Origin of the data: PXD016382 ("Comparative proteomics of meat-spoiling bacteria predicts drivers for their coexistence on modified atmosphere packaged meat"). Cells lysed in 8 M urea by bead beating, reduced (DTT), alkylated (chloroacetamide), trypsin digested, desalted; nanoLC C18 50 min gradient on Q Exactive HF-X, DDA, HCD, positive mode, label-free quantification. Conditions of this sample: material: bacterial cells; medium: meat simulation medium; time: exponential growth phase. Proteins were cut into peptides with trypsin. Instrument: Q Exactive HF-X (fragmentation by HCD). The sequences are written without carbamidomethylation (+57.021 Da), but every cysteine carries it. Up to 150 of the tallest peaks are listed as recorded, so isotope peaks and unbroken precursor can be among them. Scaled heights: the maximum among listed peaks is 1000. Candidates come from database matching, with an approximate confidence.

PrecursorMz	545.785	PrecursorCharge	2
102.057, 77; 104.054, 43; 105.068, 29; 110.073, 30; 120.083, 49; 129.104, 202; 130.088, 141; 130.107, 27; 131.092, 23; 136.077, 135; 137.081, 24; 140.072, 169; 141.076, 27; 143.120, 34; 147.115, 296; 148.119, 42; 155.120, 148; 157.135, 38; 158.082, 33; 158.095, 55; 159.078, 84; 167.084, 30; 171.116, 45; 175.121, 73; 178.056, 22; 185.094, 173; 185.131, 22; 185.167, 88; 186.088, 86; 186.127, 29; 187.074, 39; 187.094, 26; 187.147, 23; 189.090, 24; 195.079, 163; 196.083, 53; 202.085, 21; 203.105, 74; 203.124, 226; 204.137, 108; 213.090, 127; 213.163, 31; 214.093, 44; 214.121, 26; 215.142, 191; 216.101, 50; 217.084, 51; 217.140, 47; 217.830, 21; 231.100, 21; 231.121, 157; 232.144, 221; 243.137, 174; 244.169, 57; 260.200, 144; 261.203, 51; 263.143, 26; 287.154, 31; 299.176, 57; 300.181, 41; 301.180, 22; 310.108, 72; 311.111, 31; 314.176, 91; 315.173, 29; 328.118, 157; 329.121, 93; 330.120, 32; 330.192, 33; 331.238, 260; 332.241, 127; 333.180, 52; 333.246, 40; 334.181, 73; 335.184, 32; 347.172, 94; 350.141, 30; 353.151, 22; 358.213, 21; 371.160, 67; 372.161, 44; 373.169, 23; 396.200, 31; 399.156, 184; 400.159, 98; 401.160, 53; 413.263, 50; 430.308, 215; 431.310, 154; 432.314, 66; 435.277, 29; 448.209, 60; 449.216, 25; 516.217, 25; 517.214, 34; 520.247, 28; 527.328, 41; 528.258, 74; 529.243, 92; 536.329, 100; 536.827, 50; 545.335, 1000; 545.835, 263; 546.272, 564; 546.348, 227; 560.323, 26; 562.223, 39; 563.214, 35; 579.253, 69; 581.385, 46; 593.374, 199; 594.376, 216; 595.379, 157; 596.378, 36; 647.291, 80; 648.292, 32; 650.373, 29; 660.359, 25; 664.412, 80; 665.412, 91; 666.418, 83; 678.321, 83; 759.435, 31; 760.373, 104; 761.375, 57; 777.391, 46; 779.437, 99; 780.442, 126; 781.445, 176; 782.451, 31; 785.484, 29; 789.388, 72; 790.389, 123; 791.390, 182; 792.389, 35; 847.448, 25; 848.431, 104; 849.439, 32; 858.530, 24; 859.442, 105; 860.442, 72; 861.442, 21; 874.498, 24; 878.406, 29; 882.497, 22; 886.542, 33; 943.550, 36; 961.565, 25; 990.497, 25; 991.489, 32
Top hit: LEAVVMN[Deamidated]EGK, probability 0.99
PTMs: deamidation on N7
Molecular formula: C46H79N11O17S
Calculated mass: 1089.5376 Da
Share of listed intensity explained: 16%
Cleavages seen: 8 of 9
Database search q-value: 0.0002
Precursor neutral mass: 1089.555 Da
Stretches of unproven order: L1-E2
Peak labels: 147.115 -> y1+; 129.104 -> y1-H2O+; 215.142 -> a2+; 243.137 -> b2+; 130.088 -> y1-NH3+; 204.137 -> y2+; 848.431 -> y8+; 314.176 -> b3+; 678.321 -> y6+; 102.057 -> imm(E); 579.253 -> y5+; 448.209 -> y4+; 333.180 -> y3+; 777.391 -> y7+; 104.054 -> imm(M); 148.119 -> y1+ isotope; 562.223 -> y5-NH3+; 849.439 -> y8+ isotope; 315.173 -> y3-H2O+; 186.127 -> y2-H2O+; 130.107 -> y1-H2O+ isotope; 449.216 -> y4+ isotope; 131.092 -> y1-NH3+ isotope